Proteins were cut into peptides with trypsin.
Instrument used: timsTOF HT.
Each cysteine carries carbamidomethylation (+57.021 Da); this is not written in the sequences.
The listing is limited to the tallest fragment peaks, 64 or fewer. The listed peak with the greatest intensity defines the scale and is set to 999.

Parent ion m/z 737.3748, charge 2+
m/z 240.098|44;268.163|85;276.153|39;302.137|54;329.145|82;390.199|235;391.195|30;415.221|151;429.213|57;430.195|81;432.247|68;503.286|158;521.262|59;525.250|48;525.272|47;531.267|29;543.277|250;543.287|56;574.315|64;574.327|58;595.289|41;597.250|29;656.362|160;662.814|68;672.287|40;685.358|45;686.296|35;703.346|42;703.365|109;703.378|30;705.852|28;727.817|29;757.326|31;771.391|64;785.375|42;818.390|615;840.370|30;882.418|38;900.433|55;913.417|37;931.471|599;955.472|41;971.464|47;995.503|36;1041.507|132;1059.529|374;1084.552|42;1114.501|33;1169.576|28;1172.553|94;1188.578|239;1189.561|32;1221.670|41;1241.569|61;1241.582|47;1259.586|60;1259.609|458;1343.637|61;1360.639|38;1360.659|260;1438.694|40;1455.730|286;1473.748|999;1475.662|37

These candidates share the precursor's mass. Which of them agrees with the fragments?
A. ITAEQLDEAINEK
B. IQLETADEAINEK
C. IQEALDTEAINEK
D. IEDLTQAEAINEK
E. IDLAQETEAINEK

ITAEQLDEAINEK, candidate A.

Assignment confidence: 0.99
Ions assigned: 276.153 -> y2, 390.199 -> y3, 503.286 -> y4, 574.315 -> y5, 703.365 -> y6, 818.390 -> y7, 931.471 -> y8, 1059.529 -> y9, 1188.578 -> y10, 1259.609 -> y11, 1360.659 -> y12, 415.221 -> b4, 543.277 -> b5, 656.362 -> b6, 771.391 -> b7, 900.433 -> b8, 971.464 -> b9, 1084.552 -> b10, 685.358 -> y6-H2O, 1041.507 -> y9-H2O, 521.262 -> y9-H2O²⁺, 1241.582 -> y11-H2O, 1343.637 -> y12-NH3, 268.163 -> b3-H2O, 525.272 -> b5-H2O, 882.418 -> b8-H2O, 1473.748 -> p, 302.137 -> internal-TAE, 329.145 -> internal-AEQ, 430.195 -> internal-TAEQ